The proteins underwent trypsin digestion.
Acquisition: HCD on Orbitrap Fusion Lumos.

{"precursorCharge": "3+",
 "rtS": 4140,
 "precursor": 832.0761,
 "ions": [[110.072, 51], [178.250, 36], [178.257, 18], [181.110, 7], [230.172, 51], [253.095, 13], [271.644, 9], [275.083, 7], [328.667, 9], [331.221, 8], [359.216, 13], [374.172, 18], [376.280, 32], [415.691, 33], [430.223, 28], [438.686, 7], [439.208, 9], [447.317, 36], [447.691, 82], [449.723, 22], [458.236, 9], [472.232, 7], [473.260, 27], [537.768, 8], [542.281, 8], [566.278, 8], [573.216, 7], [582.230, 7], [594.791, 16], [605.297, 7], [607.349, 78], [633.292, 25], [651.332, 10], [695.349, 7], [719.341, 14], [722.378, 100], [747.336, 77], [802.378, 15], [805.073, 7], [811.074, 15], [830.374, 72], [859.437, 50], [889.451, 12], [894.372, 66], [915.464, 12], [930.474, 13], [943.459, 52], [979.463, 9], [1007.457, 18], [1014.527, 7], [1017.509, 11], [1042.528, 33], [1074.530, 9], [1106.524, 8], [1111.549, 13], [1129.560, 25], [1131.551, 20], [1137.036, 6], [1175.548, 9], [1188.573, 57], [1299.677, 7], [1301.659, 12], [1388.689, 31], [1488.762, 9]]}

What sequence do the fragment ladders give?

The precursor, m/z 832.0761 with charge state 3+, has neutral mass 2493.206 Da.

y series, read from the C-terminus, beginning at water plus a proton (19.018):
y1 376.280: +357.262 = K(+229.16)
y2 447.317: +71.037 = A
y3 607.349: +160.032 = C(+57.02)
y4 722.378: +115.029 = D
y5 859.437: +137.059 = H
y6 930.474: +71.037 = A
y7 1017.509: +87.035 = S
y8 1074.530: +57.021 = G
y9 1131.551: +57.021 = G
y10 1188.573: +57.022 = G
y11 1301.659: +113.086 = L/I
y12 1388.689: +87.030 = S
Going from the last y ion to the whole peptide (MH+): 1105.52 = a gap, left open

The b ions, taken from the N-terminus, build up from a proton (1.007):
b1 359.216: +358.209 = E with the terminal +229.16
b2 473.260: +114.044 = N
b3 633.292: +160.032 = C(+57.02)
b4 747.336: +114.044 = N
b5 894.372: +147.036 = M(+15.99)
b6 1007.457: +113.085 = L/I
b7 1106.524: +99.067 = V

So the match is (tmt)-ENC(cam)NM(ox)IVSLGGGSAHDC(cam)AK(tmt), and its mass works out to 2493.182 Da. The steps do not tell L from I, so the letters chosen there are not shown by the ladders.

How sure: very strong, 99%
Ions assigned:
376.280	y1
447.317	y2
607.349	y3
722.378	y4
859.437	y5
430.223	y5^2+
930.474	y6
1017.509	y7
1074.530	y8
537.768	y8^2+
1131.551	y9
566.278	y9^2+
1188.573	y10
594.791	y10^2+
1301.659	y11
651.332	y11^2+
1388.689	y12
359.216	b1
473.260	b2
633.292	b3
747.336	b4
894.372	b5
1007.457	b6
1106.524	b7
830.374	b5-64
943.459	b6-64
1042.528	b7-64
1129.560	b8-64
1175.548	b8-18
1299.677	b10-64
331.221	a1
605.297	a3
719.341	a4
979.463	a6
253.095	int. HD
275.083	int. NC(cam)
110.072	Imm-H
230.172	intact tag